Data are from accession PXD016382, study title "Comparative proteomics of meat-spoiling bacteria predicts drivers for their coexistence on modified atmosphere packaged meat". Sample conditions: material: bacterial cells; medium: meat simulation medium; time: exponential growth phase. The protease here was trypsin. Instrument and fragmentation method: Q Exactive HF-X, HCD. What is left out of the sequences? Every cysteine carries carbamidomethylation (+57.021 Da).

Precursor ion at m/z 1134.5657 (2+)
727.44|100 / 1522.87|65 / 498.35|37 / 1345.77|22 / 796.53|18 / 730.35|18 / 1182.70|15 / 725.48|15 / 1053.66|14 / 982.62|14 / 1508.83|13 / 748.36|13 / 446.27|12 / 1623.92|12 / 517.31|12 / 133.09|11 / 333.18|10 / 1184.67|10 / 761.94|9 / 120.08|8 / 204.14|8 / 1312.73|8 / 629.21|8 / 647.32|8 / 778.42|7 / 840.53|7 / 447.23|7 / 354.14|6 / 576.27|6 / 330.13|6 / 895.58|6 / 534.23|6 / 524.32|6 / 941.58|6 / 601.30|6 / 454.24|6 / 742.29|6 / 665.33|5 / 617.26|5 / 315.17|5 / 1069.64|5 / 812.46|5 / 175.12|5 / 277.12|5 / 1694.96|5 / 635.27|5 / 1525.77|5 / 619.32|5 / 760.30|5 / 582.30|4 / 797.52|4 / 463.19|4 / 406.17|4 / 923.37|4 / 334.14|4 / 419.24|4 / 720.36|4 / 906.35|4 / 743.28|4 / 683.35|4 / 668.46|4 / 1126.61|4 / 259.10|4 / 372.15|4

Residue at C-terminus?
R, arginine.

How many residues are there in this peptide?
20 residues in total.

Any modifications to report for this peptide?
No reportable modification.

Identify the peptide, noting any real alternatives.
* ENQCDLYYEASVAGGIPILR (firm)

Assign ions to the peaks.
498.35 -> y4; 1345.77 -> y13; 1182.70 -> y12; 725.48 -> y7; 1053.66 -> y11; 982.62 -> y10; 1508.83 -> y14; 629.21 -> b5-H2O; 354.14 -> b3-H2O; 895.58 -> y9; 742.29 -> b6-H2O; 315.17 -> internal-SVAG; 175.12 -> y1; 760.30 -> b6; 923.37 -> b7; 906.35 -> b7-NH3; 743.28 -> b6-NH3; 668.46 -> y6; 372.15 -> b3

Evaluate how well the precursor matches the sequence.
By calculation the m/z is 1134.5519, which means an error of +12.2 ppm.

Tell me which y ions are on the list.
y1, y4, y6, y7, y9, y10, y11, y12, y13 and y14.

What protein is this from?
Homoserine dehydrogenase (MX635_10805, A0AAW8RD06, Carnobacterium divergens), residues 122 to 141; the same sequence is also encoded elsewhere (other genes: 3).